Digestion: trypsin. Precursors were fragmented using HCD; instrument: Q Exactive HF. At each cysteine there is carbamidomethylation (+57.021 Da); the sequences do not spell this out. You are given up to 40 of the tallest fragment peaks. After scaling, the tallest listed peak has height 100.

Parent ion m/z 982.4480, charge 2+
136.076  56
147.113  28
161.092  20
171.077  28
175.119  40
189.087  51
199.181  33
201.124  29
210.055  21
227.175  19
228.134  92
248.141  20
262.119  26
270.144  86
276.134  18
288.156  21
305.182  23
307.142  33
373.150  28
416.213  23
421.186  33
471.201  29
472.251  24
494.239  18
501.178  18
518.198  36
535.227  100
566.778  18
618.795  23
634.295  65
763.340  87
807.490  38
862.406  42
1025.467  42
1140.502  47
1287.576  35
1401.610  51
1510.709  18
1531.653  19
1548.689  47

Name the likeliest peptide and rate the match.
STVQFNFDYVEVNNCK (almost certain)

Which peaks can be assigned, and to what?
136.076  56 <imm(Y)>
147.113  28 <y(1)>
161.092  20 <a(2)>
171.077  28 <b(2)-18>
175.119  40 <n/a>
189.087  51 <b(2)>
199.181  33 <n/a>
201.124  29 <internal TV>
210.055  21 <n/a>
227.175  19 <n/a>
228.134  92 <internal VQ>
248.141  20 <internal QF-28>
262.119  26 <internal FN>
270.144  86 <b(3)-18>
276.134  18 <internal QF>
288.156  21 <b(3)>
305.182  23 <n/a>
307.142  33 <y(2)>
373.150  28 <n/a>
416.213  23 <b(4)>
421.186  33 <y(3)>
471.201  29 <n/a>
472.251  24 <n/a>
494.239  18 <n/a>
501.178  18 <n/a>
518.198  36 <y(4)-17>
535.227  100 <y(4)>
566.778  18 <n/a>
618.795  23 <n/a>
634.295  65 <y(5)>
763.340  87 <y(6)>
807.490  38 <n/a>
862.406  42 <y(7)>
1025.467  42 <y(8)>
1140.502  47 <y(9)>
1287.576  35 <y(10)>
1401.610  51 <y(11)>
1510.709  18 <n/a>
1531.653  19 <y(12)-17>
1548.689  47 <y(12)>

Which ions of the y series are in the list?
y1, y2, y3, y4, y5, y6, y7, y8, y9, y10, y11 and y12.